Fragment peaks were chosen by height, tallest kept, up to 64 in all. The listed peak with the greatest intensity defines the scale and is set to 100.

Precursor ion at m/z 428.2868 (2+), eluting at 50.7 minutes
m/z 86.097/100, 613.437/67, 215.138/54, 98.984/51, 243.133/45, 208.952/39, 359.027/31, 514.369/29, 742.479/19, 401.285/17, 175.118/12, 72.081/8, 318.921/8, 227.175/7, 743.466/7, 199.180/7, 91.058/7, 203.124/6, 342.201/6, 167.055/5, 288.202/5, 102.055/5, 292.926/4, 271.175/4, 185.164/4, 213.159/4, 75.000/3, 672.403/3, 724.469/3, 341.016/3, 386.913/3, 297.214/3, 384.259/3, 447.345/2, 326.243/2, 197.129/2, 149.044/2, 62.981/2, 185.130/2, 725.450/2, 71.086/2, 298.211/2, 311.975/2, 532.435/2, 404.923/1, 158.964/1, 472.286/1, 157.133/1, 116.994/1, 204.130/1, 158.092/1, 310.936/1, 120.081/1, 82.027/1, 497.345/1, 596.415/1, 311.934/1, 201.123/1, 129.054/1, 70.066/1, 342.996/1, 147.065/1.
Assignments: y_1 +R (175.12), y_2 +L (288.20), y_3 +L (401.29), y_4 +I (514.37), y_5 +V (613.44), y_6 +E (742.48), b_2 +LE (243.13), b_3 +V (342.20), y_1-17 (158.09), y_2-17 (271.18), y_3-17 (384.26), y_4-17 (497.35), y_5-17 (596.42), y_6-18 (724.47), y_6-17 (725.45), a_2 (215.14), internal VI-28 (185.16), internal IL-28 (199.18), internal VI (213.16), internal IL (227.18), internal VIL (326.24), imm V (72.08), imm L/I (86.10), imm E (102.06)
Candidate: LEVILLR (0.55); or LIDILLR (0.20)
Neutral mass: 854.559 Da

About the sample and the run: Biological source: Homo sapiens. Recorded for this sample: strain: HEK293T; material: cells; extract: GST-linear TUBE pulldown, in-gel tryptic digest. Proteins were subjected to digestion with trypsin. Instrument: Q Exactive (fragmentation by HCD).